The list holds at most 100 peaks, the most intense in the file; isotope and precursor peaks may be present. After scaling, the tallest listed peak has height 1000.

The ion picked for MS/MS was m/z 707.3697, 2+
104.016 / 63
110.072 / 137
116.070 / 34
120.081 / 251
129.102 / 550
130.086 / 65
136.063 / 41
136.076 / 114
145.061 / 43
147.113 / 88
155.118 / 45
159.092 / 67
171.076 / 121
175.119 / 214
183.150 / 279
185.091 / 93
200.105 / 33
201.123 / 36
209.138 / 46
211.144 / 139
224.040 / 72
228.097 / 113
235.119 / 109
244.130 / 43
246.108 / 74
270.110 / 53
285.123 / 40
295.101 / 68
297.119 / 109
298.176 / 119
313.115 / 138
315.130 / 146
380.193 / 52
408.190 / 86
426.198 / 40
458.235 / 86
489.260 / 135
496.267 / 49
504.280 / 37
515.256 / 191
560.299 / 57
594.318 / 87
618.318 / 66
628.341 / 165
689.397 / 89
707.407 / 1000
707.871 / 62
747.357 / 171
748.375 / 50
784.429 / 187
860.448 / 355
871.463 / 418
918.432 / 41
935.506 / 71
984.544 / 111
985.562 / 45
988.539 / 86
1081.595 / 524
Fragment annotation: 145.06: b2; 175.12: y1; 228.10: b3-H2O; 244.13: int. SGV; 246.11: b3; 298.18: int. SPI; 315.13: b4-H2O; 458.24: y4; 515.26: y5; 628.34: y6; 784.43: y8; 871.46: y9; 984.54: y10; 1081.60: y11
Suggested sequence: SGTSPISGVLGPGER
Estimated probability: 0.99
Monoisotopic mass: 1412.7260 Da
Intensity explained: 31%
Cleavages seen: 10 of 14
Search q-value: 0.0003
Taxon: Bacillus subtilis
Neutral mass: 1412.725 Da

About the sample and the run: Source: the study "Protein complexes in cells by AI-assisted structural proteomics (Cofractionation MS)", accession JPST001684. The origin of the sample is Bacillus subtilis subsp. subtilis str. 168. Experimental condition: strain: 168. Proteins were cut into peptides with trypsin. MS used: Q Exactive.